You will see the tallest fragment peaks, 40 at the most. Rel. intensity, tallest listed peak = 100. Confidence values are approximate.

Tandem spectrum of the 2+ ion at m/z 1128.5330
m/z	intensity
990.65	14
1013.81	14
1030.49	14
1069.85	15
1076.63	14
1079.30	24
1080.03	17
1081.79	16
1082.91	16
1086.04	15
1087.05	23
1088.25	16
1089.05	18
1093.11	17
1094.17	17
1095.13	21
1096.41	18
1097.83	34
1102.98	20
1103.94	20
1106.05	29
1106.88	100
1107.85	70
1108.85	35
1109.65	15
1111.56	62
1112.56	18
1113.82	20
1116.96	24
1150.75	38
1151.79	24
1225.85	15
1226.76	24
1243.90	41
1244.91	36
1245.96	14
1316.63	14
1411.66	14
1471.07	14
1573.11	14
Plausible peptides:
#1 GGYFEMTNIHPQTVEELYK, 60%
Interpreted peaks:
990.65	14	?
1013.81	14	b9
1030.49	14	?
1069.85	15	?
1076.63	14	?
1079.30	24	?
1080.03	17	?
1081.79	16	?
1082.91	16	?
1086.04	15	?
1087.05	23	?
1088.25	16	?
1089.05	18	?
1093.11	17	?
1094.17	17	?
1095.13	21	?
1096.41	18	?
1097.83	34	?
1102.98	20	?
1103.94	20	?
1106.05	29	?
1106.88	100	y9
1107.85	70	y9 M+1
1108.85	35	?
1109.65	15	?
1111.56	62	?
1112.56	18	?
1113.82	20	?
1116.96	24	?
1150.75	38	b10
1151.79	24	b10 M+1
1225.85	15	y10-18
1226.76	24	y10-17
1243.90	41	y10
1244.91	36	y10 M+1
1245.96	14	?
1316.63	14	?
1411.66	14	?
1471.07	14	y12
1573.11	14	?

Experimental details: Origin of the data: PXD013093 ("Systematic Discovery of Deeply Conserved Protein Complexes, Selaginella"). In terms of species, the sample is from Selaginella moellendorffii. Recorded for this sample: run type: fraction series; material: green tissue; extract: native protein extract, size exclusion chromatography; fraction: SEC fraction 20. For digestion, trypsin was used. The spectra were recorded on Orbitrap Fusion Lumos. Fragment m/z values are accurate only to about 0.5.